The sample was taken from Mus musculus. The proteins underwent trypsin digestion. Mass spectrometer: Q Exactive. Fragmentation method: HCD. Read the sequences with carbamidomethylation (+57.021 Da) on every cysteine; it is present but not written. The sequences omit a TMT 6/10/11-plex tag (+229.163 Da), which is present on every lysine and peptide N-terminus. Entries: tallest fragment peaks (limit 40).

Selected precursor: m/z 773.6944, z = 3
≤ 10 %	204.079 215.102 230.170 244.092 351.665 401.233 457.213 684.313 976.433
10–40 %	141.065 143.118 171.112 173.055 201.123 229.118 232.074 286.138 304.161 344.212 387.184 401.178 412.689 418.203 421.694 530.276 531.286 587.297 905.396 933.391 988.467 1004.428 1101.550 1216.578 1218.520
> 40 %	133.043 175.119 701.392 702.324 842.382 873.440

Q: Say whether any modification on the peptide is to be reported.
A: Modifications to report: none.

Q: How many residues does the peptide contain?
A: Number of residues: 20.

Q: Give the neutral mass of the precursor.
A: Multiplying (m/z − 1.00728) by 3 gives a neutral mass of 2318.061 Da.

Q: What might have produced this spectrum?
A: NGEGDACAVDIDGDGILNER (confident, 99%)

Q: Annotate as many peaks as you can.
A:
ion	m/z
C(cam) immonium	133.043
int. AV-CO	143.118
int. AV	171.112
int. GD	173.055
y1	175.119
int. DI-CO	201.123
int. AC-CO	204.079
int. VD	215.102
int. DI	229.118
cleaved tag	230.170
int. AC	232.074
int. NE	244.092
int. AVD	286.138
y2	304.161
b1	344.212
y3-NH3	401.178
b2	401.233
y3	418.203
b3	530.276
y4	531.286
b4	587.297
b5-H2O	684.313
y6	701.392
b5	702.324
y8	873.440
a7	905.396
b7	933.391
a8	976.433
y9	988.467
b8	1004.428
y10	1101.550
y11	1216.578
b10	1218.520

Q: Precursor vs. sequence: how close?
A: The calculated value is m/z 773.6955, and the resulting error is -1.5 ppm.